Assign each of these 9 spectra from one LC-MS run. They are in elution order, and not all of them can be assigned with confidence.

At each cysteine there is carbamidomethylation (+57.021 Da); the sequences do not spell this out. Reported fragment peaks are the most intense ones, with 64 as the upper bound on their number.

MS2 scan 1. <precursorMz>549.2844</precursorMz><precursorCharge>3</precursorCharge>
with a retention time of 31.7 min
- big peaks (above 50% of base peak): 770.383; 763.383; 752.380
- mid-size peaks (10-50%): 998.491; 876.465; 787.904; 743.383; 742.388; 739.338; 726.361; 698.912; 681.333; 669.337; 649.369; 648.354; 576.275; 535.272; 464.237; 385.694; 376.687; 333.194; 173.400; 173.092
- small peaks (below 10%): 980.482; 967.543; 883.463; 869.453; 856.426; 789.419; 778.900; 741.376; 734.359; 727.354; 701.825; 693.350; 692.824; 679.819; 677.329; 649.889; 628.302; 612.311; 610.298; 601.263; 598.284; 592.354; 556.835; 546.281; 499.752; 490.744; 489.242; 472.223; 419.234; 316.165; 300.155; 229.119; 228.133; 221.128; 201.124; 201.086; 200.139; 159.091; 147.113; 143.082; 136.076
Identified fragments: {"b2": 143.08, "y1": 147.11, "immonium W": 159.09, "AT internal": 173.09, "ID-CO internal": 201.12, "ID internal": 229.12, "DLA internal": 300.16, "y2-NH3": 316.17, "y2": 333.19, "b8-H2O++": 376.69, "b8++": 385.69, "y3": 464.24, "b10-H2O++": 490.74, "b10++": 499.75, "y4": 535.27, "b6": 612.31, "y5": 648.35, "b7": 669.34, "y12-NH3++": 693.35, "a8": 742.39, "y13-H2O++": 743.38, "y13++": 752.38, "y6": 763.38, "b8": 770.38, "y14-H2O++": 778.90, "y14++": 787.90, "y7": 876.47, "b9": 883.46, "b10-H2O": 980.48, "b10": 998.49}
Candidate: AATRPDGTIDLAMWK [confident]

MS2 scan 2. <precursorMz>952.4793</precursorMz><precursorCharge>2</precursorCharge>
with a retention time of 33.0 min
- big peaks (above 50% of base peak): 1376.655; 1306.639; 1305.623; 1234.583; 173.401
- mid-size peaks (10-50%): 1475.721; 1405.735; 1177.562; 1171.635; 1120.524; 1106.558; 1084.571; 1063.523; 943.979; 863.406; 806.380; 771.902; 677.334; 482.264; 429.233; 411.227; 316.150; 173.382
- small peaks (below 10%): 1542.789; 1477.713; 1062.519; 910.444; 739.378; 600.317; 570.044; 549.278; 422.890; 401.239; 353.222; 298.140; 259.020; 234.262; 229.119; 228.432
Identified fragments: {"b2": 229.12, "b3-H2O": 298.14, "b3": 316.15, "a4": 401.24, "b4-H2O": 411.23, "b4": 429.23, "y4": 549.28, "y6": 677.33, "y7": 806.38, "y8": 863.41, "parent-NH3++": 943.98, "y10": 1063.52, "y11": 1120.52, "y12": 1177.56, "y13": 1234.58, "y14": 1305.62, "y15": 1376.66, "y16": 1475.72}
Candidate: VESIVAAGGGSLGEGAVW[+31.9898]GR [probable]

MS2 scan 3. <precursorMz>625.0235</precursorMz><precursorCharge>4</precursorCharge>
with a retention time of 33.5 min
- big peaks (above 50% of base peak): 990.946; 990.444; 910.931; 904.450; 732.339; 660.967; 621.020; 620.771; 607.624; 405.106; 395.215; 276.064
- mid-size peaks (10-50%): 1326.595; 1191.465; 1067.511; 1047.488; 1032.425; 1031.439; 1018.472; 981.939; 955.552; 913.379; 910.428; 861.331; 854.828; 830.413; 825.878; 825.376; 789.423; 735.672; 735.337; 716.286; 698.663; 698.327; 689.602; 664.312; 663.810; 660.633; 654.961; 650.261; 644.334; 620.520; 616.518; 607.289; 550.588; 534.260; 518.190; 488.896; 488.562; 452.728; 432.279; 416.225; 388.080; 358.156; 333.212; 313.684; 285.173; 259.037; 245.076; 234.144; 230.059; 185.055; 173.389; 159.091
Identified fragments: {"immonium W": 159.09, "y2": 234.14, "DE internal": 245.08, "b2": 276.06, "y5++": 285.17, "y6++": 313.68, "y3": 333.21, "y7++": 395.22, "b3": 405.11, "y4": 432.28, "y8++": 452.73, "y13+++": 488.56, "y13+++ isotope": 488.90, "b4": 518.19, "y9++": 534.26, "y14+++": 550.59, "y16+++": 607.29, "y16+++ isotope": 607.62, "parent-H2O++++": 620.52, "parent-NH3++++": 620.77, "parent-NH3++++ isotope": 621.02, "b11++": 650.26, "y17+++": 660.63, "y17+++ isotope": 660.97, "y12++": 663.81, "y12++ isotope": 664.31, "y18+++": 698.33, "y18+++ isotope": 698.66, "y13++": 732.34, "y7": 789.42, "y14++": 825.38, "y14++ isotope": 825.88, "b14++": 854.83, "y8": 904.45, "y16++": 910.43, "y16++ isotope": 910.93, "y17-NH3++": 981.94, "y17++": 990.44, "y17++ isotope": 990.95, "y9": 1067.51}
Candidate: CDELCGIWHGAMYN[+0.9840]YGHVVSK [confident]

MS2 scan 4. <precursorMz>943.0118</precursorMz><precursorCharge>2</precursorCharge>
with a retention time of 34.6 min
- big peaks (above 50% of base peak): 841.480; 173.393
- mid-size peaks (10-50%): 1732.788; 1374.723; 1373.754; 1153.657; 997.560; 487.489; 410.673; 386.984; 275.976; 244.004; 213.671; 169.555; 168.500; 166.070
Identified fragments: {"y9": 841.48, "y11": 997.56, "y13": 1153.66, "y15": 1373.75}
Candidate: VNAQVGYGVGVPGDAGALLK [possible]

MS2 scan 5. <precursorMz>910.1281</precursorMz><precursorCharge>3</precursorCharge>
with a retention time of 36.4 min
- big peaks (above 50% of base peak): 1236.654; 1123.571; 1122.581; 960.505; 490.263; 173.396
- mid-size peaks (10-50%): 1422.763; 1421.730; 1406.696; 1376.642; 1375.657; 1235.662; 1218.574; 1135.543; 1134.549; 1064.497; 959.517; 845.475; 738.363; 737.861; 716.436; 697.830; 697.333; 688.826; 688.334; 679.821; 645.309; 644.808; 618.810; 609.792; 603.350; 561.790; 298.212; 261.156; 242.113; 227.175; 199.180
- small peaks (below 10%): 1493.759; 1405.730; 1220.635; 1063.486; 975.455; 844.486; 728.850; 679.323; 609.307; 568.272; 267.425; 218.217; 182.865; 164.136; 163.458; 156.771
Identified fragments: {"a2": 199.18, "b2": 227.18, "y2": 261.16, "b3": 298.21, "y4": 490.26, "y9++": 561.79, "y5": 603.35, "y6": 716.44, "y7": 845.48, "y8": 959.52, "b9-H2O": 975.46, "b10": 1064.50, "y9": 1122.58, "y21++": 1134.55, "b11": 1135.54, "b12-H2O": 1218.57, "y10": 1235.66, "b14-H2O": 1376.64}
Candidate: LIAYNDQ[+0.9840]SSAATASVLYNQ[+0.9840]LITQNK [unlikely]; LIAYN[+0.9840]DQSSAATASVLYNQ[+0.9840]LITQNK [unlikely]; LIAYNDQSSAATASVLYN[+0.9840]Q[+0.9840]LITQNK [unlikely]

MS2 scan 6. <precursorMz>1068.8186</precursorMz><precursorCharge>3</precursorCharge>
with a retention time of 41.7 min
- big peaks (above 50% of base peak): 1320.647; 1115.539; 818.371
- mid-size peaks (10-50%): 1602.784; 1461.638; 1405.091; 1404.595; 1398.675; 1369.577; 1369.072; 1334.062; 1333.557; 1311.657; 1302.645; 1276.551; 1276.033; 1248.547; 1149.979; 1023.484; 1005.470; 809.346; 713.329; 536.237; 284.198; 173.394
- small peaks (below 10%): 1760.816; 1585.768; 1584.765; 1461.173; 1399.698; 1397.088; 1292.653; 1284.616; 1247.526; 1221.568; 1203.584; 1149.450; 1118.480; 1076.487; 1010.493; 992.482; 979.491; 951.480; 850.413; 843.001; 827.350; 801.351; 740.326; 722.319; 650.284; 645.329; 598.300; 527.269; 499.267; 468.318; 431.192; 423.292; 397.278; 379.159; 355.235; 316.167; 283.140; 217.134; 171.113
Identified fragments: {"b2": 171.11, "b3": 284.20, "b4": 397.28, "b5": 468.32, "y20++": 1149.45, "y22++": 1247.53, "y23++": 1276.03, "y24++": 1333.56, "y24++ isotope": 1334.06, "y25++": 1369.07, "y25++ isotope": 1369.58, "y26++": 1404.60}
Candidate: GIILAAN[+0.9840]GPVFSAGHDFSEMAGQDYAYMDR [probable]

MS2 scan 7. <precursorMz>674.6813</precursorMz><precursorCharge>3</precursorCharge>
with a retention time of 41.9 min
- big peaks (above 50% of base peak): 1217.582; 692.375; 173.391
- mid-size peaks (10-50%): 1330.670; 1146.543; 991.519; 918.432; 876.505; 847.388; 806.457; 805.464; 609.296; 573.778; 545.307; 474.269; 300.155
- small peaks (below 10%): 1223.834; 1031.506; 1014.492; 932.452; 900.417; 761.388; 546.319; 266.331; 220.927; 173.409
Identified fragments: {"ALD internal": 300.16, "y4": 474.27, "y5": 545.31, "b10++": 573.78, "b11++": 609.30, "y6": 692.38, "y7": 805.46, "b7": 847.39, "y8": 876.51, "b8-H2O": 900.42, "b8": 918.43, "y9": 991.52, "b9-NH3": 1014.49, "b10": 1146.54, "b11": 1217.58, "b12": 1330.67}
Candidate: VFDREEAALDAIFAGQ[+0.9840]IR [probable]

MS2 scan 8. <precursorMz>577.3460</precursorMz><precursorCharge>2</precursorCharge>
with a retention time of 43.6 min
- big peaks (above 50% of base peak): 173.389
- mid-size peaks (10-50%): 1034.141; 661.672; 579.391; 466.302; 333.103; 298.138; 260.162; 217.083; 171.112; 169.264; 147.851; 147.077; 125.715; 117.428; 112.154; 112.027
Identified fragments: {"y2": 147.08, "y3": 260.16, "b5": 466.30, "b6": 579.39}
Candidate: LAAPLIVSELGA [probable]

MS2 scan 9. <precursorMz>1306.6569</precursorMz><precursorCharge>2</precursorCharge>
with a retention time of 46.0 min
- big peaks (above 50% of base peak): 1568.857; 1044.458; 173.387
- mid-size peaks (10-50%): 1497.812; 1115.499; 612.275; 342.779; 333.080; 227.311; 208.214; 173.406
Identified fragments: {"y11": 1044.46, "y12": 1115.50, "b13": 1497.81, "b14": 1568.86}
Candidate: LTTDLLDRIDEIVAPGQTIGDDGNA [possible]

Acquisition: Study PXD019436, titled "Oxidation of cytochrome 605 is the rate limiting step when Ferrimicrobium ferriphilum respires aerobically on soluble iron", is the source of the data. This one is from Ferrimicrobium acidiphilum DSM 19497. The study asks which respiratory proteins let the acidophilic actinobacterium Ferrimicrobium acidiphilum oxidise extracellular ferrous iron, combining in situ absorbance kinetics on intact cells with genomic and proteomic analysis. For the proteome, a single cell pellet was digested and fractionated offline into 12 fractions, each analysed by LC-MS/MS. Conditions of this sample: run type: fraction series; strain: DSM 19497; material: cells; fraction: basic reverse phase fraction 11. The proteins were cleaved with trypsin. Spectra from Orbitrap Fusion, fragmentation method HCD.